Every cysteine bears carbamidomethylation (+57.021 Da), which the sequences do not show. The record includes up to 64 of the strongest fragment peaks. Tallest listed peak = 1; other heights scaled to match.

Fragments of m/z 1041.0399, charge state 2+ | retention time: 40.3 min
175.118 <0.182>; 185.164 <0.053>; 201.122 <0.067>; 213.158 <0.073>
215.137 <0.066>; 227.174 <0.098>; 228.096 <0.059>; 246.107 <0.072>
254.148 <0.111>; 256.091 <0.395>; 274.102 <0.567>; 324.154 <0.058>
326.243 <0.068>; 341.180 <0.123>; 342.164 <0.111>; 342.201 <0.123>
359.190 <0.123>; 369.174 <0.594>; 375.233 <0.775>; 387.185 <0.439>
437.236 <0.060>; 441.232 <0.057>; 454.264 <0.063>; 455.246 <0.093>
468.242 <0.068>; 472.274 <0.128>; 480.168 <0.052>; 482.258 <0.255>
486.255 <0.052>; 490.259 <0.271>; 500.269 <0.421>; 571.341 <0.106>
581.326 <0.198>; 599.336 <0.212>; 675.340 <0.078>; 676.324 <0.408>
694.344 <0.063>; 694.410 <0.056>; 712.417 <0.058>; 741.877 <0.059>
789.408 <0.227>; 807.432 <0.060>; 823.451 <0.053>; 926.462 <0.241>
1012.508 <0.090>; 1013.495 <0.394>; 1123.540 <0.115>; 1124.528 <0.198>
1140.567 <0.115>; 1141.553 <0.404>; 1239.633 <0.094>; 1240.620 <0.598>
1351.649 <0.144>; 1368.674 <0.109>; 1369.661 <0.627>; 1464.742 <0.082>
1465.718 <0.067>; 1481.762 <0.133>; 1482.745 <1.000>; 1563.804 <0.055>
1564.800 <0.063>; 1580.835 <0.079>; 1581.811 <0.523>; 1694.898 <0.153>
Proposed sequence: DGTLLVLEVQSHIGEN[+0.9840]TVR
Estimated confidence: 0.98
PTMs: deamidation on N16
Calculated mass: 2080.0800 Da
Error: -7.1 ppm
Matched intensity: 86%
Backbone bonds with an ion: 14 of 18
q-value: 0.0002
Source protein: ATP synthase subunit beta (atpD, A5FLS1)
Location: 40-58
Taxon: Flavobacterium johnsoniae
Precursor neutral mass: 2080.065 Da
Assignments: 175.12 y1; 375.23 y3; 490.26 y4; 676.32 y6; 789.41 y7; 926.46 y8; 1013.50 y9; 1141.55 y10; 1240.62 y11; 1369.66 y12; 1482.75 y13; 741.88 y13++; 1581.81 y14; 1694.90 y15; 274.10 b3; 387.19 b4; 500.27 b5; 599.34 b6; 712.42 b7; 1123.54 y10-H2O; 1124.53 y10-NH3; 1351.65 y12-H2O; 1464.74 y13-H2O; 1465.72 y13-NH3; 1563.80 y14-H2O; 1564.80 y14-NH3; 256.09 b3-H2O; 369.17 b4-H2O; 482.26 b5-H2O; 581.33 b6-H2O; 694.41 b7-H2O; 823.45 b8-H2O; 246.11 a3; 359.19 a4; 472.27 a5; 571.34 a6; 185.16 internal LV-CO; 201.12 internal TV; 213.16 internal LV; 215.14 internal TL; 227.17 internal LL; 326.24 internal LLV; 342.20 internal VLE

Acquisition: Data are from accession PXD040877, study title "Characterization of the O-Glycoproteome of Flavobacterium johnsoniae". Organism(s): Flavobacterium johnsoniae UW101. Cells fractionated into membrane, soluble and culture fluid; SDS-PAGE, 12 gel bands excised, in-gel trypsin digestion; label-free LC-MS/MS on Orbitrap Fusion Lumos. Experimental condition: strain: UW101; material: soluble fraction; extract: SDS-PAGE gel bands, trypsin digest. Proteins were proteolysed with trypsin. Run on Orbitrap Fusion Lumos.